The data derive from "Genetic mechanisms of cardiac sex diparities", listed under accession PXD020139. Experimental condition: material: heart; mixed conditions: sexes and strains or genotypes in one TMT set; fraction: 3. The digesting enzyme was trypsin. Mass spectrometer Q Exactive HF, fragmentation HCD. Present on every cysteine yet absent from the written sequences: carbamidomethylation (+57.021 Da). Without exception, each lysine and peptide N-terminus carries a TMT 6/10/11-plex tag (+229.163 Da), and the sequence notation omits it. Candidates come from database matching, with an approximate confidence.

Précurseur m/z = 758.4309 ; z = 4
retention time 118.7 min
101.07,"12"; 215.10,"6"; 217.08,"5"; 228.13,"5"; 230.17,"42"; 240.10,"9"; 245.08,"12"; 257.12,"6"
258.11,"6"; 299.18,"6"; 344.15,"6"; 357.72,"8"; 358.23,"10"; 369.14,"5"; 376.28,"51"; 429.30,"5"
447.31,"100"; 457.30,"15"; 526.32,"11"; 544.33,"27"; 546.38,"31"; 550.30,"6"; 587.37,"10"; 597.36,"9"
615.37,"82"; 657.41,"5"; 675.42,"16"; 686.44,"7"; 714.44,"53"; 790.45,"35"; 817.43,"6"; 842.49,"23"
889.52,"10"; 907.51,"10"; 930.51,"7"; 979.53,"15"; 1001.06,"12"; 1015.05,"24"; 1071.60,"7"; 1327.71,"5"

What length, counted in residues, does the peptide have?
Number of residues: 23.

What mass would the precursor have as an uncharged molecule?
(m/z − 1.00728) × 4 = 3029.694 Da.

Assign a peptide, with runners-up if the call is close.
GAVSAVQQELDKESGALVDEVAK (confidence 99%)

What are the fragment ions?
| m/z | ion |
|---|---|
| 447.31 | y2 |
| 615.37 | b5 |
| 714.44 | b6 |
| 376.28 | y1 |
| 230.17 | tag ion |
| 790.45 | y5 |
| 546.38 | y3 |
| 544.33 | b4 |
| 1015.05 | b16++ |
| 842.49 | b7 |
| 675.42 | y4 |
| 457.30 | b3 |
| 979.53 | b15++ |
| 101.07 | imm(Q) |
| 245.08 | internal-DE |
| 526.32 | b4-H2O |
| 907.51 | b13++ |
| 889.52 | y6 |
| 587.37 | a5 |
| 358.23 | b2 |
| 240.10 | internal-QE-H2O |
| 597.36 | b5-H2O |
| 1071.60 | b17++ |
| 686.44 | a6 |
| 257.12 | internal-QQ |
| 258.11 | internal-QE |
| 215.10 | internal-VD |
| 344.15 | internal-VDE |
| 228.13 | internal-VQ |
| 217.08 | internal-ES |
| 657.41 | y4-H2O |
| 1327.71 | b11 |
| 429.30 | a3 |

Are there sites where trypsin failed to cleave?
Yes, 1: after K12.

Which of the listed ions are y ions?
y1, y2, y3, y4, y5 and y6.

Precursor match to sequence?
The m/z should be 758.4286 in theory, so the error is +3.0 ppm.

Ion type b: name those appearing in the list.
b2, b3, b4, b5, b6, b7, b11, b13, b15, b16 and b17.